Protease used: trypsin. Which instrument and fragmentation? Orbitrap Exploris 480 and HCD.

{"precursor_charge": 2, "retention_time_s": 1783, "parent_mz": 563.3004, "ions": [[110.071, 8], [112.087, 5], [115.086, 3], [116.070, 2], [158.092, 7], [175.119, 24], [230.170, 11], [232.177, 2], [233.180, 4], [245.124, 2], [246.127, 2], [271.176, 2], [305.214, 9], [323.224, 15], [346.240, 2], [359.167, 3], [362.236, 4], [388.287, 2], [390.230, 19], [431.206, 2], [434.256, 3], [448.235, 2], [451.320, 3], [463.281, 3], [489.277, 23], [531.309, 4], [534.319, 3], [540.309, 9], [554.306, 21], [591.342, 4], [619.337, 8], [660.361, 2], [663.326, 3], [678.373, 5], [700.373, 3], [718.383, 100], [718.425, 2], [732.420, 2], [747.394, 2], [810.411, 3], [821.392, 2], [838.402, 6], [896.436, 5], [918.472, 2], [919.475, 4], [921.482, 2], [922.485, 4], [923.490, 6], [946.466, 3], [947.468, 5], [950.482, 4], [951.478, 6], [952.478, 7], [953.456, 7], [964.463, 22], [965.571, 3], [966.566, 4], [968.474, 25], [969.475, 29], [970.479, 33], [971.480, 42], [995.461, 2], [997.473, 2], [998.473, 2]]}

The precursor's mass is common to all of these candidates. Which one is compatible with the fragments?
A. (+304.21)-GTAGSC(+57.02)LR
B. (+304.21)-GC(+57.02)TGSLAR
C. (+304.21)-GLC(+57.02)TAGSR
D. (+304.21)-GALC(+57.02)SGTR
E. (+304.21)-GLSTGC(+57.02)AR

The answer is A. Matched b and y ions stand at 10 for A, 3 for B, 3 for C, 3 for D and 3 for E.

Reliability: near certain, 99%
Peaks accounted for: immonium R-17 112.087; y1-17 158.092; y1 175.119; y2-17 271.176; whole tag 305.214; b1 362.236; y3-17 431.206; y3 448.235; b2 463.281; b3 534.319; b4 591.342; b5-18 660.361; y6 663.326; b5 678.373; a6 810.411; b6 838.402; a7 923.490; b7 951.478; b7+i 952.478